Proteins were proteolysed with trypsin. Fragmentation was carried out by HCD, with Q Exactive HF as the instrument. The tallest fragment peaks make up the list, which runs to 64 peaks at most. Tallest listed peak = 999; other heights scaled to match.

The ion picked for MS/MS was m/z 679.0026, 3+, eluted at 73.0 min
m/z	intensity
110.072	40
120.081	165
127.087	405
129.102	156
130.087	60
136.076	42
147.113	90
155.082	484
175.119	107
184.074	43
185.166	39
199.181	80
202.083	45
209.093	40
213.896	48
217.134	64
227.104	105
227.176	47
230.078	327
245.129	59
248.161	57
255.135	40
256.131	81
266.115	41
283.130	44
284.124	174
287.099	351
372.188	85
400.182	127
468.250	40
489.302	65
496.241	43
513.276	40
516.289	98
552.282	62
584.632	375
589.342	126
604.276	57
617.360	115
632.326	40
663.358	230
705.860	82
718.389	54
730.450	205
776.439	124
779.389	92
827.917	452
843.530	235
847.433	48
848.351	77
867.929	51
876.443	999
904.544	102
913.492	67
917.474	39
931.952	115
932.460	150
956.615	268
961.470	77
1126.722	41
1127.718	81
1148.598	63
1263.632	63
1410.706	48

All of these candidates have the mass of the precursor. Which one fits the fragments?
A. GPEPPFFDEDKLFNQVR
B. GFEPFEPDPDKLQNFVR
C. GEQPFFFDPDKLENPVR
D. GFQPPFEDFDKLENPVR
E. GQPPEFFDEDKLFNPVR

(A)

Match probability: 99%
Annotation: 120.081 -> immonium F, 127.087 -> a2, 155.082 -> b2, 175.119 -> y1, 209.093 -> internal PE-H2O, 217.134 -> internal PF-CO, 227.104 -> internal PE, 245.129 -> internal PF, 256.131 -> a3, 266.115 -> b3-H2O, 284.124 -> b3, 516.289 -> y4, 584.632 -> y14+++, 604.276 -> internal PPFFD, 632.326 -> y10++, 663.358 -> y5, 705.860 -> y11++, 776.439 -> y6, 779.389 -> y12++, 827.917 -> y13++, 867.929 -> y14-NH3++, 876.443 -> y14++, 904.544 -> y7, 931.952 -> y15-H2O++, 932.460 -> y15-NH3++, 1148.598 -> y9, 1263.632 -> y10, 1410.706 -> y11
Probably mixed in: NDGLLLLQQLTK, charge 2, m/z 678.40; its peaks: 147.113 -> y1, 230.078 -> b2, 248.161 -> y2, 287.099 -> b3, 400.182 -> b4, 489.302 -> y4, 617.360 -> y5, 730.450 -> y6, 843.530 -> y7, 956.615 -> y8, 1126.722 -> y10